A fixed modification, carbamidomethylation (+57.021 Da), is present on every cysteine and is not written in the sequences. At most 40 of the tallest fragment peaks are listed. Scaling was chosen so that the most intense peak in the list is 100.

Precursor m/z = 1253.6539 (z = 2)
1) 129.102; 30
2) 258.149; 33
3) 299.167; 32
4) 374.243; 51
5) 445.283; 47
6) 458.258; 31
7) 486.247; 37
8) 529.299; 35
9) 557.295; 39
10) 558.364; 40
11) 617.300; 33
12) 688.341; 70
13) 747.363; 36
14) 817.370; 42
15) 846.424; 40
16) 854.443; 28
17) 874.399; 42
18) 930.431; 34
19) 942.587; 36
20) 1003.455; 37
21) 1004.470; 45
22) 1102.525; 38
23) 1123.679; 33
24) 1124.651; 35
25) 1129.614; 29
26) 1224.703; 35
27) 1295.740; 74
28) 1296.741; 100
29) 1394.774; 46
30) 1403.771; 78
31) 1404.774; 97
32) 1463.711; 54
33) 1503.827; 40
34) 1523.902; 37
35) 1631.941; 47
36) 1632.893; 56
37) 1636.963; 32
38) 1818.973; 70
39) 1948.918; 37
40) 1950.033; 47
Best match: KEDIAMWEVN[Deamidated]EAFSVVVLANIK (prob. 0.80)
Measured neutral mass: 2505.293 Da
Matched peaks: 129.102 -> y1-H2O; 258.149 -> b2; 374.243 -> y3; 445.283 -> y4; 486.247 -> b4; 529.299 -> a5; 557.295 -> b5; 558.364 -> y5; 688.341 -> b6; 817.370 -> b14-H2O^2; 846.424 -> a7; 874.399 -> b7; 942.587 -> y9; 1003.455 -> b8; 1102.525 -> b9; 1404.774 -> y13; 1503.827 -> y14; 1632.893 -> y15; 1818.973 -> y16; 1948.918 -> b17; 1950.033 -> y17

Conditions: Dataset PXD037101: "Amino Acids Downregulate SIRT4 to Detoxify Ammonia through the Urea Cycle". The origin of the sample is Mus musculus. Sample details: material: liver; extract: carbamyl-lysine peptide immunoenrichment. The proteins were cleaved with trypsin. Fragment spectra were generated by HCD and measured on Orbitrap Fusion Lumos.